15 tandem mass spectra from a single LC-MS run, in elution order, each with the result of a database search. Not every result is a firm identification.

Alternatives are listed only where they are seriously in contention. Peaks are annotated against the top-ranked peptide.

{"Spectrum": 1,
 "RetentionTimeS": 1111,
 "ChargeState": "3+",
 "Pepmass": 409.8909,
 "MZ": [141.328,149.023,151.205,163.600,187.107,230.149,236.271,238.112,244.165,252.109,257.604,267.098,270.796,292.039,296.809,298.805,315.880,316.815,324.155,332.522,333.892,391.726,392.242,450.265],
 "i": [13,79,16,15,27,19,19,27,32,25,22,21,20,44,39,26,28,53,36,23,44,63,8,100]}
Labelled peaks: no assignments
First choice: no confident match

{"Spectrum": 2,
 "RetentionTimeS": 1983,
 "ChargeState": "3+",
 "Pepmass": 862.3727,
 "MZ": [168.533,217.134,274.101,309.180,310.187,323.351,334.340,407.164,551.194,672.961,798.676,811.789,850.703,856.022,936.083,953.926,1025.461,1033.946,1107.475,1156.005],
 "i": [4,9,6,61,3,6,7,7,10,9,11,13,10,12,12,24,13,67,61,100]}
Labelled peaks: 274.101 is b3+, 856.022 is parent-H2O+++, 953.926 is y15++, 1033.946 is y16++, 1107.475 is y17++, 1156.005 is y18++
First choice: GDTPFC(cam)SEEC(cam)RQEQIERDEAK via the M+1 peak
Posterior probability: 0.60
Alternative assignments: -

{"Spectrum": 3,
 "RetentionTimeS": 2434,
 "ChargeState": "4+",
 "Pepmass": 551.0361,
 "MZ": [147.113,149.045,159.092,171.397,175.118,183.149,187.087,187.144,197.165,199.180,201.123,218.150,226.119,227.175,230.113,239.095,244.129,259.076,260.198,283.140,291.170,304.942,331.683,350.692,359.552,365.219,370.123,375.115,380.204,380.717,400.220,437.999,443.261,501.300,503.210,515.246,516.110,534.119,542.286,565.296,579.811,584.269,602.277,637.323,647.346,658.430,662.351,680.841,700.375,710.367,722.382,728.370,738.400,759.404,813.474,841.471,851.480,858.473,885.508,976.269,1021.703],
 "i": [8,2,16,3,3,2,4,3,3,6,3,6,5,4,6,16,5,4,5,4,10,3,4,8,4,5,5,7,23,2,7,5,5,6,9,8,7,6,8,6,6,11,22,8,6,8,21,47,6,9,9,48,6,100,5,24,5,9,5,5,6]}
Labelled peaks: 147.113 is y1+, 159.092 is W immonium, 201.123 is y2-NH3+, 218.150 is y2+, 244.129 is internal DK, 331.683 is y6++, 365.219 is y3+, 375.115 is internal SN(deam)GD, 380.204 is y7++, 400.220 is internal GDKV, 565.296 is y5+, 579.811 is y11++, 637.323 is y12++, 662.351 is y6+, 680.841 is y13++, 700.375 is a6+, 710.367 is b6-H2O+, 728.370 is b6+, 759.404 is y7+, 858.473 is y8+
First choice: KLQDGWLSN(deam)GDKVPPAEFAK
Posterior probability: 0.90
Alternative assignments: -
Modifications: deamidation on N9

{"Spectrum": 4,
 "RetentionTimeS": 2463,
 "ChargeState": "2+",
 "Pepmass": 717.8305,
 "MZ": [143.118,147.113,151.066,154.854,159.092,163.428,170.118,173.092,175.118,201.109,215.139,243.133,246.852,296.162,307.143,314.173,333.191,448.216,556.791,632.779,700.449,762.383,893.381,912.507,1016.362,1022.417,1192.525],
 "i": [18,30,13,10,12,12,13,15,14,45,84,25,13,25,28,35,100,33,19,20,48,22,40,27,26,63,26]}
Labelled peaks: 147.113 is y1+, 159.092 is W immonium, 215.139 is a2+, 243.133 is b2+, 296.162 is b3-H2O+, 314.173 is b3+, 333.191 is y2+, 448.216 is y3+, 893.381 is y7+, 1022.417 is y8+, 1192.525 is y10+
First choice: EIAVEGSWDN(deam)WK
Posterior probability: 0.99
Alternative assignments: -
Modifications: deamidation on N10

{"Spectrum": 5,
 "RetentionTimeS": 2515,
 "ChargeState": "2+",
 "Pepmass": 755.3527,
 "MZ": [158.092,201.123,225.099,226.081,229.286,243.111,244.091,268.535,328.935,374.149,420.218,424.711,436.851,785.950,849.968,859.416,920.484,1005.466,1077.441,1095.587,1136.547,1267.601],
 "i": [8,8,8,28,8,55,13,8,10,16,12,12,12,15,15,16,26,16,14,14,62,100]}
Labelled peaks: 225.099 is b2-H2O+, 226.081 is b2-NH3+, 243.111 is b2+, 244.091 is internal EN, 374.149 is b3+, 859.416 is b7+, 920.484 is y7+, 1136.547 is y9+, 1267.601 is y10+
First choice: NQMTDLRFENEL
Posterior probability: 0.85
Alternative assignments: -
Modifications: none | Cleavage: one end was not made by the enzyme

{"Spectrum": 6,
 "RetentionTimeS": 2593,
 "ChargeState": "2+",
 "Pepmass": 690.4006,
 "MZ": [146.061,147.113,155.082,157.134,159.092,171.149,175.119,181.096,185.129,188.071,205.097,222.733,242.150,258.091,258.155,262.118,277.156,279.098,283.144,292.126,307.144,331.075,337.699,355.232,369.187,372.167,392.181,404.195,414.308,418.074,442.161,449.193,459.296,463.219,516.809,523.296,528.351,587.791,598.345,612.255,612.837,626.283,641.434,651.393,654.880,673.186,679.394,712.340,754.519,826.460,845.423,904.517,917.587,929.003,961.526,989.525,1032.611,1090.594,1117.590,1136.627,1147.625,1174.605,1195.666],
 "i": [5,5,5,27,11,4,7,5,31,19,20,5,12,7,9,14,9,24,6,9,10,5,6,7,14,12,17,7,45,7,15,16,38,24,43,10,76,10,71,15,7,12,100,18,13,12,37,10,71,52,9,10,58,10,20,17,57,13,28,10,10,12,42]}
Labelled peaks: 147.113 is y1+, 157.134 is a2+, 185.129 is b2+, 277.156 is internal LY, 279.098 is internal YD, 392.181 is internal LYD, 414.308 is y3+, 442.161 is internal YDY, 459.296 is y7++, 463.219 is b4+, 516.809 is y8++, 528.351 is y4+, 598.345 is y9++, 626.283 is b5+, 641.434 is y5+, 654.880 is y10++, 754.519 is y6+, 917.587 is y7+, 1032.611 is y8+, 1195.666 is y9+
First choice: ALYDYLLNPK(me3)K
Posterior probability: 0.85
Alternative assignments: -
Modifications: trimethylation on K10

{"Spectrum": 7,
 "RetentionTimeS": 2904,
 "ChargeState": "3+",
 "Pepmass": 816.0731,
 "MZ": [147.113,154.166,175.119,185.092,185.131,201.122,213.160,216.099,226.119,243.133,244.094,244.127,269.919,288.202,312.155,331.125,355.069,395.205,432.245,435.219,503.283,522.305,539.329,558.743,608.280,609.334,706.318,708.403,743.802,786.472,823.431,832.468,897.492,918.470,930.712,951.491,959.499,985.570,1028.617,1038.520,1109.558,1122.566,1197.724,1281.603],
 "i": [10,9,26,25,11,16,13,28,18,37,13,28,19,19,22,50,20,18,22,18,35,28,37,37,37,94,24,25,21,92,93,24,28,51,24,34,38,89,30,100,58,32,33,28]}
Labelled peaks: 175.119 is y1+, 216.099 is internal GAS, 226.119 is b3-H2O+, 244.094 is internal N(deam)GA, 244.127 is b3+, 288.202 is y2+, 331.125 is internal SQD, 522.305 is y4+, 609.334 is y5+, 708.403 is y6+, 823.431 is y7+, 951.491 is y8+, 1038.520 is y9+, 1109.558 is y10+, 1281.603 is y12+
First choice: AATLLSGFVSSEN(deam)GASQDVSAYLR via the M+2 peak
Posterior probability: 0.90
Alternative assignments: -
Modifications: deamidation on N13

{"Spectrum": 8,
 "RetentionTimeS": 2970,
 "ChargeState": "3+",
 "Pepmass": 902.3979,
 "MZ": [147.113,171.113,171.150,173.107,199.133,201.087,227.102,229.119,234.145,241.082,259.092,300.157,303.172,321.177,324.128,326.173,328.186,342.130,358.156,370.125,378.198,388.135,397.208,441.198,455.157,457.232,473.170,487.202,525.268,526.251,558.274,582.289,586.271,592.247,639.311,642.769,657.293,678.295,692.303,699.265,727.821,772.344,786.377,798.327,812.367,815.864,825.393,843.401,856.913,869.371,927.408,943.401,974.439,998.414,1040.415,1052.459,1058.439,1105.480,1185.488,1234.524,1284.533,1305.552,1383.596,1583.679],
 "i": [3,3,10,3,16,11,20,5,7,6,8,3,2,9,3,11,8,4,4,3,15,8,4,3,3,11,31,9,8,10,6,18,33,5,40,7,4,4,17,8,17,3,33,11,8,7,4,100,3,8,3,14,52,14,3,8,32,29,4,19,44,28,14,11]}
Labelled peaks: 147.113 is y1+, 171.113 is internal VA, 171.150 is a2+, 201.087 is internal AE, 227.102 is internal EP, 229.119 is internal VE, 234.145 is y2+, 241.082 is internal EE-H2O, 259.092 is internal EE, 300.157 is internal EVA, 321.177 is y3+, 326.173 is internal PEV, 328.186 is b3+, 342.130 is internal DPE, 370.125 is internal EEE-H2O, 378.198 is y4+, 388.135 is internal EEE, 397.208 is internal PEVA, 441.198 is internal DPEV, 457.232 is b4+, 473.170 is internal PEMD, 487.202 is internal VEEE, 525.268 is y5+, 526.251 is internal PEVAE, 558.274 is a5+, 582.289 is y6+, 586.271 is b5+, 639.311 is y7+, 699.265 is internal PEMDPE, 786.377 is y8+, 812.367 is b7+, 825.393 is y9-H2O+, 843.401 is y9+, 943.401 is b8+, 974.439 is y10+, 1040.415 is b9-H2O+, 1058.439 is b9+, 1284.533 is b11+, 1383.596 is b12+, 1583.679 is b14+
First choice: VVEEEPEMDPEVAEM(ox)MGFGGFGSSK via the M+1 peak
Posterior probability: 0.55
Alternative assignments: VVEEEPEM(ox)DPEVAEMMGFGGFGSSK via the M+1 peak, 0.30
Localization is not certain.

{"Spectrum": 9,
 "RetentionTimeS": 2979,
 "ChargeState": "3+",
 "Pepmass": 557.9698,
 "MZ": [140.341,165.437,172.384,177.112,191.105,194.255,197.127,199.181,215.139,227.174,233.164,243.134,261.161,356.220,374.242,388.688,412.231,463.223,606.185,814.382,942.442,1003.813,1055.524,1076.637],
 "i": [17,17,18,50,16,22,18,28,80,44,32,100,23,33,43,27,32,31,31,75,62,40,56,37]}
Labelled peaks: 199.181 is internal LL-CO, 215.139 is a2+, 227.174 is internal LL, 233.164 is internal LF-CO, 243.134 is b2+, 261.161 is internal LF, 356.220 is b3+, 374.242 is internal LLF, 412.231 is y3+, 814.382 is y6+, 942.442 is y7+, 1055.524 is y8+
First choice: LELLFLQWSEHQK via the M+1 peak
Posterior probability: 0.99
Alternative assignments: -
Modifications: none

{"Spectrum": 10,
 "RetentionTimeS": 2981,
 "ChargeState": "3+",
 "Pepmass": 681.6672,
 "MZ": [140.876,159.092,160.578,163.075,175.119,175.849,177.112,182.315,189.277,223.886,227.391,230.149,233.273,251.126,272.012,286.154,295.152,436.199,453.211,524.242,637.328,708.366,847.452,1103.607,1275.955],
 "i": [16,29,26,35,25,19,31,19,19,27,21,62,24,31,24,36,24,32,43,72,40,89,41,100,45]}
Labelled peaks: 159.092 is W immonium, 175.119 is y1+, 286.154 is b2+, 453.211 is y3+, 524.242 is y4+, 637.328 is y5+, 708.366 is y6+
First choice: VWLGTFETAEEAALAYDR via the M+1 peak
Posterior probability: 0.90
Alternative assignments: -
Modifications: none

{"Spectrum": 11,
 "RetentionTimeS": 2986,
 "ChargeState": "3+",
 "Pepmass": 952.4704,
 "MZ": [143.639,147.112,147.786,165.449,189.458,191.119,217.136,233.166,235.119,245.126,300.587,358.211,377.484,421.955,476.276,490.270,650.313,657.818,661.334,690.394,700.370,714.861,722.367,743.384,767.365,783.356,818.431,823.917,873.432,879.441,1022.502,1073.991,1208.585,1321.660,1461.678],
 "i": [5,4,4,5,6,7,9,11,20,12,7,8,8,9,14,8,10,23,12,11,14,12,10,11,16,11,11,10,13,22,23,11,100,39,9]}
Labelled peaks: 147.112 is y1+, 191.119 is a2+, 235.119 is internal PH, 245.126 is internal PF, 358.211 is internal PFI, 476.276 is y4+, 661.334 is y12++, 818.431 is y7+, 1022.502 is y9+, 1073.991 is b19-H2O++, 1208.585 is y11+, 1321.660 is y12+
First choice: FAPHEGTKPFIC(cam)FIGEGFENVSELK via the M+2 peak
Posterior probability: 0.90
Alternative assignments: -
Modifications: carbamidomethylation on C12

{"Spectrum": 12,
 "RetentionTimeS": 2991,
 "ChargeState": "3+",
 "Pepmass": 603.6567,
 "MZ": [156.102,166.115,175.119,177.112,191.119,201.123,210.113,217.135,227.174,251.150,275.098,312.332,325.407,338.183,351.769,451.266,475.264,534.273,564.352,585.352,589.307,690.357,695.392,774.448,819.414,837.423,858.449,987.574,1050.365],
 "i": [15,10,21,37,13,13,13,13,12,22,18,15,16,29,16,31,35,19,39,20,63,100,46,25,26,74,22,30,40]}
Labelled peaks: 175.119 is y1+, 201.123 is b2+, 217.135 is b4-H2O++, 227.174 is internal LL, 251.150 is internal HL, 338.183 is b3+, 451.266 is b4+, 475.264 is y4+, 564.352 is b5+, 589.307 is y5+, 690.357 is y6+, 695.392 is b6+, 819.414 is y7-H2O+, 837.423 is y7+, 858.449 is b7+
First choice: TVHLLMYLFTNSNVR via the M+1 peak
Posterior probability: 0.99
Alternative assignments: -
Modifications: none

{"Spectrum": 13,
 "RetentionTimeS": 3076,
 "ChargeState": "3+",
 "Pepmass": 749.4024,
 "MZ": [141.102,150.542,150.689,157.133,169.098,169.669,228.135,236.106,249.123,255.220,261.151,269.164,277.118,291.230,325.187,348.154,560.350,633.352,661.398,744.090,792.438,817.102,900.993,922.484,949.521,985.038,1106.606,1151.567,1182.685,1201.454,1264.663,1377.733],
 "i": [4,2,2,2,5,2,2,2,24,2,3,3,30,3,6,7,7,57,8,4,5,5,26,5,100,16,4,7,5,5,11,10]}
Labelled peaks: 141.102 is internal AP-CO, 169.098 is internal AP, 228.135 is internal VQ, 249.123 is a2+, 277.118 is b2+, 325.187 is internal PVQ, 348.154 is b3+, 560.350 is y5+, 633.352 is y17+++, 661.398 is y6+, 792.438 is y7+, 900.993 is y16++, 949.521 is y17++, 985.038 is y18++, 1151.567 is y10+, 1264.663 is y11+, 1377.733 is y12+
First choice: FEAPPVQVLLTEEMTGSLRK via the M+1 peak
Posterior probability: 0.90
Alternative assignments: -
Modifications: none

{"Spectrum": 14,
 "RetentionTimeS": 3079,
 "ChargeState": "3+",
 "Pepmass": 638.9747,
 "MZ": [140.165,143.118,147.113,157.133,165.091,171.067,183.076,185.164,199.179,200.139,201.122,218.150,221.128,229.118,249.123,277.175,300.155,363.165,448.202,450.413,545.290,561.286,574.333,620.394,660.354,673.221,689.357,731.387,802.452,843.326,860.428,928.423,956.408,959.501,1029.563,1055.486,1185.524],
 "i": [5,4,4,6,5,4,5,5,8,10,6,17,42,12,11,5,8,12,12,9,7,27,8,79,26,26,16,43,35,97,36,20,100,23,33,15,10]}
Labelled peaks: 147.113 is y1+, 200.139 is y2-H2O+, 201.122 is y2-NH3+, 218.150 is y2+, 229.118 is internal DL, 300.155 is internal VEA, 448.202 is y4+, 561.286 is y5+, 660.354 is y6+, 673.221 is b5+, 731.387 is y7+, 843.326 is b7+, 860.428 is y8+, 956.408 is b8+, 959.501 is y9+, 1055.486 is b9+
First choice: C(pyrocam)REEDLGLVEAVLDDAK
Posterior probability: 0.70
Alternative assignments: -

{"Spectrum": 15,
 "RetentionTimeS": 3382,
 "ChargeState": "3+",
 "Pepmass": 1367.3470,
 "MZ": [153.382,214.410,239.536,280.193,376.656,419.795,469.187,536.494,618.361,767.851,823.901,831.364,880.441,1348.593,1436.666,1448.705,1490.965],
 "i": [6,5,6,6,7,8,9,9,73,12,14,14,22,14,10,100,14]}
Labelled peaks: 618.361 is y5+, 1448.705 is y12+
First choice: LYAGPEVDVWSC(cam)GVILYALLC(cam)GTLPFDDENIPNLFK via the M+1 peak
Posterior probability: 0.60
Alternative assignments: -

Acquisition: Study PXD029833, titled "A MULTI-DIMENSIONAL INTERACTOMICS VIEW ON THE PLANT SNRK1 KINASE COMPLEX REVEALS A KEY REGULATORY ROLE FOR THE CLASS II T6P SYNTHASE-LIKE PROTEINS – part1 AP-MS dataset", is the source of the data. Species of origin: Arabidopsis thaliana. The enzyme used for digestion was trypsin.